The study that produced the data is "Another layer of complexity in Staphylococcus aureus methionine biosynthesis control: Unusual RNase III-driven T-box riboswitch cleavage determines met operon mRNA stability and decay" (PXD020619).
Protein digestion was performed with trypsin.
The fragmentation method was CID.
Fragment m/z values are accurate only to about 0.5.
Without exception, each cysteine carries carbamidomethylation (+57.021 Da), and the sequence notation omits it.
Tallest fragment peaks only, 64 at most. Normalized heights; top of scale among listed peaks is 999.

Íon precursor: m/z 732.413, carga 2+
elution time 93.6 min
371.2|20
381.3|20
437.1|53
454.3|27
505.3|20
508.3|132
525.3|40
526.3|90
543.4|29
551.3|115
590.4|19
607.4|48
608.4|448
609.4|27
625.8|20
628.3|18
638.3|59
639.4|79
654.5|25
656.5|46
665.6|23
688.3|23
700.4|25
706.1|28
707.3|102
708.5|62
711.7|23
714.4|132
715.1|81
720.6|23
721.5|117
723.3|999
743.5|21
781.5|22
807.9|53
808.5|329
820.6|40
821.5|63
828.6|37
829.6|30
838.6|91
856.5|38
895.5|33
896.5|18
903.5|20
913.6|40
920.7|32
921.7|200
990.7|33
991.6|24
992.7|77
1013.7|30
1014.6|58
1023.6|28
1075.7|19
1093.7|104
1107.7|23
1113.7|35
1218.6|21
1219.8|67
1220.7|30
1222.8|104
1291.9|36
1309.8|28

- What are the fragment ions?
    371.2 b3
  525.3 b5-H2O
  526.3 b5-NH3
  543.4 b5
  551.3 y5
  608.4 y6
  609.4 y6+i
  639.4 b6-NH3
  656.5 b6
  721.5 y7
  723.3 parent-H2O²⁺
  743.5 b7
  808.5 y8
  828.6 a8
  838.6 b8-H2O
  856.5 b8
  895.5 b9-H2O
  913.6 b9
  921.7 y9
  1075.7 y11-H2O
  1093.7 y11
  1107.7 b11-H2O
  1222.8 y12
  1309.8 b13

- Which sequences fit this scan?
  #1 QLETALSIGPDAIK[+8.0142], near certain, 99%

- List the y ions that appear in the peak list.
  y5, y6, y7, y8, y9, y11 and y12.